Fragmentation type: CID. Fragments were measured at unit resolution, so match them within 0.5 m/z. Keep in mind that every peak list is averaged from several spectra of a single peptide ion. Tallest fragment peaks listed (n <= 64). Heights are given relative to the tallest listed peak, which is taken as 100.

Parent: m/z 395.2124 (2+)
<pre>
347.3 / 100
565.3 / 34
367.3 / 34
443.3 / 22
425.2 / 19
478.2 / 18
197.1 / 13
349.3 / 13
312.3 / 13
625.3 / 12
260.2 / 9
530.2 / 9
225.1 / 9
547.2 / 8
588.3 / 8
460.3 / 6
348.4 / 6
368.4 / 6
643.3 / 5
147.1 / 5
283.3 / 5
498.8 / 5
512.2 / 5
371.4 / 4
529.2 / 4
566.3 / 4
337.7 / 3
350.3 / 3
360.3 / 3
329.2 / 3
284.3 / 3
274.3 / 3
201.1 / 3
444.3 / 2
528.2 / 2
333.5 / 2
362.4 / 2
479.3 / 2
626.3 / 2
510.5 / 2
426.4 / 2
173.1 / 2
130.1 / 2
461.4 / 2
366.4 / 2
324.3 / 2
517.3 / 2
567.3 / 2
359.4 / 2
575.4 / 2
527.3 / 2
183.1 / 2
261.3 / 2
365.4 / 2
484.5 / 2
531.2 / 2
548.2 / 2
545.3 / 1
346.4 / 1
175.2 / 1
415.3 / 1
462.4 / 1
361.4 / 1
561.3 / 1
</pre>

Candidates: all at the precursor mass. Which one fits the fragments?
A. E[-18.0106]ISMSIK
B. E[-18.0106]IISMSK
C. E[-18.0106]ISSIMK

The answer is A, E[-18.0106]ISMSIK. The counts of b and y ions that match are 11 for A, 7 for B and 8 for C.

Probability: 99%
Peaks accounted for: y1 at 147.1, a2 at 197.1, b2 at 225.1, y2 at 260.2, b3 at 312.3, y3-H2O at 329.2, y3 at 347.3, b4-H2O at 425.2, b4-H2O 13C at 426.4, b4 at 443.3, b4 13C at 444.3, y4-H2O at 460.3, y4-H2O 13C at 461.4, y4 at 478.2, y4 13C at 479.3, b5-H2O at 512.2, b5 at 530.2, b5 13C at 531.2, y5-H2O at 547.2, y5-H2O 13C at 548.2, y5 at 565.3, y5 13C at 566.3, b6-H2O at 625.3, b6-H2O 13C at 626.3, b6 at 643.3